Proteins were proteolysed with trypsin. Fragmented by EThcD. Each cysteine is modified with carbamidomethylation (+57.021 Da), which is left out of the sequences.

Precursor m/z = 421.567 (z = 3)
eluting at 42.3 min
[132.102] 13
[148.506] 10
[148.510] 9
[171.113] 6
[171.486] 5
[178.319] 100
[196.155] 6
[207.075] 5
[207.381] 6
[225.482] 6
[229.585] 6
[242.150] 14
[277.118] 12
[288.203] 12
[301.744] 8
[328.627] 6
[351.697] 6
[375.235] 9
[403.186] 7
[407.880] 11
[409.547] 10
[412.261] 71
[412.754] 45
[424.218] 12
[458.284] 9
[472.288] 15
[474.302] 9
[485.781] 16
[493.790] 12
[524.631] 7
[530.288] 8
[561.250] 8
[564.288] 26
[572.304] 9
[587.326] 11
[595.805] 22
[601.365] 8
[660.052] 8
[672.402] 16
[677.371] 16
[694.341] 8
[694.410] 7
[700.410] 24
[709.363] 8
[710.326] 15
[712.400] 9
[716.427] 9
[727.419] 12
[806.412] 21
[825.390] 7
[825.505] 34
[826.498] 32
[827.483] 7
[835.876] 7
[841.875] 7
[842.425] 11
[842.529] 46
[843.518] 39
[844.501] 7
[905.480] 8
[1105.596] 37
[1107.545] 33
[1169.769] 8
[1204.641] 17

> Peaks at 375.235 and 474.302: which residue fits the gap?
It works out to 99.067, which fits valine (V) (residue mass 99.068).

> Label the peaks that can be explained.
- b2, 277.118
- y3, 375.235
- z4, 458.284
- y4, 474.302
- z8^2, 485.781
- y8^2, 493.790
- c4, 564.288
- z5, 587.326
- c5, 677.371
- z6, 700.410
- y6, 716.427
- c6, 806.412
- c7, 905.480
- c9, 1105.596

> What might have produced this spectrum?
FENRLEVTVR (prob. 0.99)

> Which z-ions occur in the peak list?
z4, z5, z6 and z8.

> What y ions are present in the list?
y3, y4, y6 and y8.

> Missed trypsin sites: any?
The peptide has 1, after R4.

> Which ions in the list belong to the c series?
c4, c5, c6, c7 and c9.